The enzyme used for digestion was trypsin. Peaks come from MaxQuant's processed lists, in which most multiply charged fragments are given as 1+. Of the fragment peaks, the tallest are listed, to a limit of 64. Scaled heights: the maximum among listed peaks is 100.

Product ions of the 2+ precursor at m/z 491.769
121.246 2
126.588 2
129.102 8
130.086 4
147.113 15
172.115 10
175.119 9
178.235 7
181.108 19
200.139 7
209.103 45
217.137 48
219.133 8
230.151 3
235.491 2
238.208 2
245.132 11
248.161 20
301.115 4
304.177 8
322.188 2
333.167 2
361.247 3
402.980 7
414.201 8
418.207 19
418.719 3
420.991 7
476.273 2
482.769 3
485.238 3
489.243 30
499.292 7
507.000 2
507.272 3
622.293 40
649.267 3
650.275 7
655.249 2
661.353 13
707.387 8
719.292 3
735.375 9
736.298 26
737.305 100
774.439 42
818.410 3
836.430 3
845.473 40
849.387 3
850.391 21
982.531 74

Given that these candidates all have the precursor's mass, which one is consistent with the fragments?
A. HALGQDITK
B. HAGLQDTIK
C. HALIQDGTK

Choice A, HALGQDITK.

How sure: 99%
Assignments:
982.531 prec
209.103 b2
774.439 y7
845.473 y8
622.293 b6
248.161 y2
181.108 a2
147.113 y1
661.353 y6
245.132 b5-H2O++
735.375 b7
414.201 int LGQD
707.387 a7
129.102 y1-H2O
304.177 b3-H2O
130.086 y1-NH3
301.115 int GQD
418.719 b8++
482.769 prec-H2O++
361.247 y3
818.410 b8-H2O
507.272 b5
230.151 y2-H2O
836.430 b8
476.273 y4
322.188 b3